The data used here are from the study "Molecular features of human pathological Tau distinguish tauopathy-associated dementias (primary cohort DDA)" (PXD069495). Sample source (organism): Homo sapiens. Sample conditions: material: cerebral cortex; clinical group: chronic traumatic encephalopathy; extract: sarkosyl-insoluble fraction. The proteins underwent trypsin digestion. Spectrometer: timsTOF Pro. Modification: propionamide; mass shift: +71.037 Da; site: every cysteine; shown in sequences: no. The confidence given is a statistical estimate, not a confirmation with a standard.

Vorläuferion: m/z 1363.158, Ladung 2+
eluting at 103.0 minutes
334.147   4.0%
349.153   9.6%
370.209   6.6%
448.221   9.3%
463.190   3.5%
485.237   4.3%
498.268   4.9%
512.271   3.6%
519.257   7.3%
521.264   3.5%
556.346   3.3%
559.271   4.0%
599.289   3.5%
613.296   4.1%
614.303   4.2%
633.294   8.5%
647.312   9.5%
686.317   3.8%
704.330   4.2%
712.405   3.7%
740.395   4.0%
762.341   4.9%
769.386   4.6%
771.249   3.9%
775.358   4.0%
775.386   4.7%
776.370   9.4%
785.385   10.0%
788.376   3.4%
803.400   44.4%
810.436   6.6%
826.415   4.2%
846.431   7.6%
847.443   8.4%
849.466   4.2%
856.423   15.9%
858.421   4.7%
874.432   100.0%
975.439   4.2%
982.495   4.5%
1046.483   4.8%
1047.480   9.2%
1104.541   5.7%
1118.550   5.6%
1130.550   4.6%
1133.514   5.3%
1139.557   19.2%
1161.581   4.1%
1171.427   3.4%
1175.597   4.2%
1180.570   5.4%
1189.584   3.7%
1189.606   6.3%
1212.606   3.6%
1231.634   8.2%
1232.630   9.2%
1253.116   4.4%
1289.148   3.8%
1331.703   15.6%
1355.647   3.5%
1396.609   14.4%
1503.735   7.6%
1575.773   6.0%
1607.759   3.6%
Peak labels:
| m/z | ion |
|---|---|
| 334.15 | b3 |
| 349.15 | y4 |
| 370.21 | internal-QAVA |
| 448.22 | y5 |
| 463.19 | b4 |
| 512.27 | b5-CH4SO |
| 519.26 | y6 |
| 633.29 | b6 |
| 647.31 | y7 |
| 762.34 | y8 |
| 785.39 | b8-H2O |
| 803.40 | b8 |
| 810.44 | b9-CH4SO |
| 846.43 | a9 |
| 856.42 | b9-H2O |
| 874.43 | b9 |
| 975.44 | y10 |
| 1046.48 | y11 |
| 1118.55 | b11 |
| 1133.51 | y12 |
| 1231.63 | b12 |
| 1232.63 | b12 13C |
| 1607.76 | y16 |
First choice: VSM[Oxidation]ELGGLAPFIVFDSANVDQAVAGAM [99%]
Bonds covered: 15 of 26 | Protein's organism: Homo sapiens | Order taken from the database: V1-M3, L5-G6, G7-L8, P10-F11, V13-D15, N18-V19, A24-M27